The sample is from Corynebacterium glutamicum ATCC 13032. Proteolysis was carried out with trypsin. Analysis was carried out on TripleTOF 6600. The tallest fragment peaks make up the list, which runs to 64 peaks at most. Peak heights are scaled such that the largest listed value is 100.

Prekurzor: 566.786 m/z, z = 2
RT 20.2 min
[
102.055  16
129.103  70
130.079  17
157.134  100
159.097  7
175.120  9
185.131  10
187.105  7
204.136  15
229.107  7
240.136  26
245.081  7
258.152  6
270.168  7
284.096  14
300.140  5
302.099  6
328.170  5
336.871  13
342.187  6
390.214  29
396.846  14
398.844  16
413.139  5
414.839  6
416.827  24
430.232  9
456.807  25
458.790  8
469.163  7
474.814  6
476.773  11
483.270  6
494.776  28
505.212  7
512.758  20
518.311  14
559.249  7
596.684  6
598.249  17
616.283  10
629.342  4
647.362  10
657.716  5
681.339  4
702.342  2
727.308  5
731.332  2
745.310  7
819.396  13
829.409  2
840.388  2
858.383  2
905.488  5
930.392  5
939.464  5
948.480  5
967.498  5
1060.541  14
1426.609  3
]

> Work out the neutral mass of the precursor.
1131.557 Da; that is (m/z − 1.00728) times 2.

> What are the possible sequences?
ALEGDEKWGK
Conf.: confident, 99%

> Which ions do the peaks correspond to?
y2 204.136
y3 390.214
y4 518.311
y5 647.362
y7 819.396
b2 185.131
y1-18 129.103
y2-17 187.105
y5-18 629.342
a2 157.134
EGD internal 302.099
immonium E 102.055

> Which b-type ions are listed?
b2.

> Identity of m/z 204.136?
m/z 204.136 represents y2, namely the last 2 residues (GK), charge 1+.

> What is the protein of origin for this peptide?
Elongation factor Tu (tuf, P42439), residues 179 to 188.

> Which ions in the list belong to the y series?
y2, y3, y4, y5 and y7.